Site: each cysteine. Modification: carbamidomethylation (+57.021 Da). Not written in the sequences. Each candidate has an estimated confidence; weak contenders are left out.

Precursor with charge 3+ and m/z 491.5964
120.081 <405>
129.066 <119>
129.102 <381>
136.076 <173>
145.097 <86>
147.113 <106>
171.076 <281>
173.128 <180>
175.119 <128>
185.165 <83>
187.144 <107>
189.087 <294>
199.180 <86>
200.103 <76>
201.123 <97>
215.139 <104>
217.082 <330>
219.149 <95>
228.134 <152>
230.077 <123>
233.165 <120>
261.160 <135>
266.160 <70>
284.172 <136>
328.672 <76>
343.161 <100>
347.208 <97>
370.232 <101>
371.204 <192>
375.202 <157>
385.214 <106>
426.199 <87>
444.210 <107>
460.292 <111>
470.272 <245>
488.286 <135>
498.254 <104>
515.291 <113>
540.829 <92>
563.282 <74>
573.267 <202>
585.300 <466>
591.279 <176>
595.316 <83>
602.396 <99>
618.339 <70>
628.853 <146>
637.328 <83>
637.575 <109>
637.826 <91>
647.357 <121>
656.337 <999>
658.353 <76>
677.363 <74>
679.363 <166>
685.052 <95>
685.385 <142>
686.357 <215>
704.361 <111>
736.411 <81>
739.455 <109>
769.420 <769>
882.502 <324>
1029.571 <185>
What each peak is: 147.11 y1 | 284.17 y2 | 371.20 y3 | 470.27 y4 | 585.30 y5 | 656.34 y6 | 328.67 y6^2 | 769.42 y7 | 385.21 y7^2 | 882.50 y8 | 1029.57 y9 | 515.29 y9^2 | 628.85 y12^2 | 217.08 b2 | 444.21 b5 | 591.28 b6 | 704.36 b7 | 129.10 y1-H2O | 266.16 y2-H2O | 677.36 y13-H2O^2 | 426.20 b5-H2O | 573.27 b6-H2O | 189.09 a2 | 563.28 a6 | 228.13 int(GGL) | 230.08 int(DGG) | 233.17 int(LF-CO) | 261.16 int(LF) | 343.16 int(DGGL) | 375.20 int(GGLF) | 120.08 imm F
Interpretation: TDGGLFLLADVSHK, probability 0.99
Modifications: none
Error: +0.2 ppm
Bonds covered: 10 of 13
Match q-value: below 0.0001
Source protein: Piwi-like protein 2 (Piwil2, Q8CDG1)
Location: 368-381
Protein's organism: Mus musculus
Neutral mass: 1471.767 Da
Stretches of unproven order: T1-D2, G3-L5

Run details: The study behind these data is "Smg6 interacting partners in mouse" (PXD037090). This one is from Mus musculus. The sample: material: chromatoid body from testis; genotype: Smg6 germ-cell conditional knockout (Ngn3-Cre); extract: DDX4 immunoprecipitation (chromatoid body isolation). Digestion: trypsin. Instrument and fragmentation method: LTQ Orbitrap Elite, HCD.